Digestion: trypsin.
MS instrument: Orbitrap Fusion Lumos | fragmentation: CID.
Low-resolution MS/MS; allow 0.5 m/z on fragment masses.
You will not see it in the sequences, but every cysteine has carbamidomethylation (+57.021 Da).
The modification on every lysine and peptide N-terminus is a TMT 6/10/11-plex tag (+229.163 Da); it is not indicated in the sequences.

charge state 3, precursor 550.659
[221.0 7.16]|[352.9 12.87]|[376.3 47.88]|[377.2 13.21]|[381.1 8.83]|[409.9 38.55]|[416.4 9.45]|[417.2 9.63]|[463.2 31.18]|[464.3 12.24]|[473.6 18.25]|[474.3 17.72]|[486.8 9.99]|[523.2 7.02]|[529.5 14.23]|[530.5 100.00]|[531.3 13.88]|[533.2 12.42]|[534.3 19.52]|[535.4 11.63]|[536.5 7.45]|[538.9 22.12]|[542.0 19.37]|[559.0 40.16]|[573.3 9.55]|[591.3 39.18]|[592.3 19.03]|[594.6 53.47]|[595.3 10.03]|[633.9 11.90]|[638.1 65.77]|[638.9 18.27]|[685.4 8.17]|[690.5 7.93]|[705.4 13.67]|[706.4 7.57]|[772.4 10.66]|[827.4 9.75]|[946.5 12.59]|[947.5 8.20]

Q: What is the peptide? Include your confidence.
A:
* SPYAGLQLGASK - 99%

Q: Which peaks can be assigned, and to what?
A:
376.3,y1+
377.2,y1+ isotope
409.9,b6++
417.2,y6++
463.2,y2+
464.3,y2+ isotope
473.6,y7++ or b7++
530.5,b8++
534.3,y3+
559.0,b9++
573.3,y4-H2O+
591.3,y4+
592.3,y4+ isotope
594.6,b10++
638.1,b11++
705.4,b5+
706.4,b5+ isotope
946.5,b7+
947.5,b7+ isotope

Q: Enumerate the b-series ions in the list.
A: b5, b6, b7, b8, b9, b10 and b11.

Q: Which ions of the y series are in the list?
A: y1, y2, y3, y4 and y6.